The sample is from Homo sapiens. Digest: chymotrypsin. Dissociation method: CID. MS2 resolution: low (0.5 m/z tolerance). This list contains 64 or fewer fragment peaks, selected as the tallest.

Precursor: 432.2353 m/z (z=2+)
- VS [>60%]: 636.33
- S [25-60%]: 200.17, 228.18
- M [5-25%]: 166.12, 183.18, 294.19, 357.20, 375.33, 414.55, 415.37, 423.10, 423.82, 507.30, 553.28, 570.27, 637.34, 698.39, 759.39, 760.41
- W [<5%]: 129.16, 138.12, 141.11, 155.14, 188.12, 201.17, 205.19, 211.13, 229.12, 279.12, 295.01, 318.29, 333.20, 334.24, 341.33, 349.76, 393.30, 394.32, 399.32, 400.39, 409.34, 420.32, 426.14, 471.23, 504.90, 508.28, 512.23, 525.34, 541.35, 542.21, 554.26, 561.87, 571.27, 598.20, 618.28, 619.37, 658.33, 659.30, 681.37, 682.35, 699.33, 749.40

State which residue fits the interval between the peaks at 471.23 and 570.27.
The gap comes to 99.04. The residue that fits is valine (V), residue mass 99.07.

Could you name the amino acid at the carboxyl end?
Phenylalanine [F].

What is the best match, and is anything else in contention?
NLENVKF [confident]

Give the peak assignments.
166.12	y1+ +F
294.19	y2+ +K
393.30	y3+ +V
507.30	y4+ +N
636.33	y5+ +E
749.40	y6+ +L
228.18	b2+ +NL
357.20	b3+ +E
471.23	b4+ +N
570.27	b5+ +V
698.39	b6+ +K
618.28	y5-H2O+
553.28	b5-NH3+
681.37	b6-NH3+
200.17	a2+
423.10	precursor-H2O++
508.28	y4+ isotope
554.26	b5-NH3+ isotope
571.27	b5+ isotope
637.34	y5+ isotope
682.35	b6-NH3+ isotope
699.33	b6+ isotope

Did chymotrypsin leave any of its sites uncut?
Yes, 1; the enzyme did not cut after L2.